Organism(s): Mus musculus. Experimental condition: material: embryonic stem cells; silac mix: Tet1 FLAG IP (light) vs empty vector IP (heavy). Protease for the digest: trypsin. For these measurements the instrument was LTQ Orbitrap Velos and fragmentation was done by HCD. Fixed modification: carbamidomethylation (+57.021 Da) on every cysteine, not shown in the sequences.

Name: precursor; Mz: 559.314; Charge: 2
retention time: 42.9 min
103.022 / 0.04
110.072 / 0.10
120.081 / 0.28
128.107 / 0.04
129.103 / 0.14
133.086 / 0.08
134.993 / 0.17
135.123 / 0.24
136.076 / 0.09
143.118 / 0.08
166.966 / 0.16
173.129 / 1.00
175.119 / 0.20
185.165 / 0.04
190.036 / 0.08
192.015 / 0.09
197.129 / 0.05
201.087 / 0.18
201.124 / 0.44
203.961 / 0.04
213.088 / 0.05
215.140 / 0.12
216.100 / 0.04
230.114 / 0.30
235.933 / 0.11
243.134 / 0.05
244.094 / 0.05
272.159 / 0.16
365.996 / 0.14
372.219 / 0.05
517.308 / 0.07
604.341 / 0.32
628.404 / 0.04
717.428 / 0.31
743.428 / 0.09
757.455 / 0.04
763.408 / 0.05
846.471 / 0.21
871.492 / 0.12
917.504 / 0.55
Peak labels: {"y1": 175.119, "y4": 517.308, "y5": 604.341, "y6": 717.428, "y7": 846.471, "y8": 917.504, "b2": 201.124, "b3": 272.159, "y3-17": 372.219, "a2": 173.129, "internal-TL-18": 197.129, "internal-AE": 201.087, "internal-TL": 215.140, "internal-QT": 230.114, "internal-EI": 243.134}
Sequence: SIAEISQTLR
Match confidence: 0.99
Elemental formula: C47H84N14O17
Calculated mass: 1116.6139 Da
Explained intensity: 62%
Bonds covered: 6 of 9
Organism: Mus musculus
Measured neutral mass: 1116.613 Da
Residues the ladder does not order: S1-I2, Q7-L9